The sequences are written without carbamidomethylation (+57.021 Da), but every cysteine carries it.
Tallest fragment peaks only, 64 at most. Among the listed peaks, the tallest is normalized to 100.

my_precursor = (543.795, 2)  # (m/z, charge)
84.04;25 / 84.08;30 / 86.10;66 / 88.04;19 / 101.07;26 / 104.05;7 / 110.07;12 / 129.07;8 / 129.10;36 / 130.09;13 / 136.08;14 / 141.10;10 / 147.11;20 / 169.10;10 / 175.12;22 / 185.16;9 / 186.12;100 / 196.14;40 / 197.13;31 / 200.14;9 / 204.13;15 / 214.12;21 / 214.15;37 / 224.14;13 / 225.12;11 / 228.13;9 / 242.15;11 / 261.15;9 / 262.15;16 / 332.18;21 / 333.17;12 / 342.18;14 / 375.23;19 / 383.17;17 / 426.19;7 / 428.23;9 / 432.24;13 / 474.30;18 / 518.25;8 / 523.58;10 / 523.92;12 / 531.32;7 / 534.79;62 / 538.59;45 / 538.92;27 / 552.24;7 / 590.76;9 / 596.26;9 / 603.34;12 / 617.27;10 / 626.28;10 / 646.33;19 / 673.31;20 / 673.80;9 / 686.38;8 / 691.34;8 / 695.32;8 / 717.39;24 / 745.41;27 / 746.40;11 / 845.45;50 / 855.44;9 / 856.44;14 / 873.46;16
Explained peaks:
m/z 175.12: y(1) +R
m/z 262.15: y(2) +S
m/z 375.23: y(3) +I
m/z 474.30: y(4) +V
m/z 603.34: y(5) +E
m/z 717.39: y(6) +N
m/z 845.45: y(8) +GA
m/z 242.15: b(2) +QL
m/z 224.14: b(2)-H2O
m/z 225.12: b(2)-NH3
m/z 596.26: b(6)-NH3
m/z 695.32: b(7)-NH3
m/z 101.07: a(1)
m/z 214.15: a(2)
m/z 534.79: precursor-H2O 2+
m/z 84.04: imm. E-H2O
m/z 86.10: imm. L/I
Assignment: QLGANEVISR
ID confidence: 90%
Other candidates: none
Molecular formula: C45H79N15O16
Monoisotopic mass: 1085.5829 Da
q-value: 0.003
Taxon: Bacillus atrophaeus
Precursor neutral mass: 1085.575 Da

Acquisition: Derived from Bacillus atrophaeus ATCC 9372. Sample details: strain: ATCC 9372; material: spores; extract: SDS-PAGE single band, trypsin digest. The peptides result from digestion with trypsin. These spectra were measured on Q Exactive HF.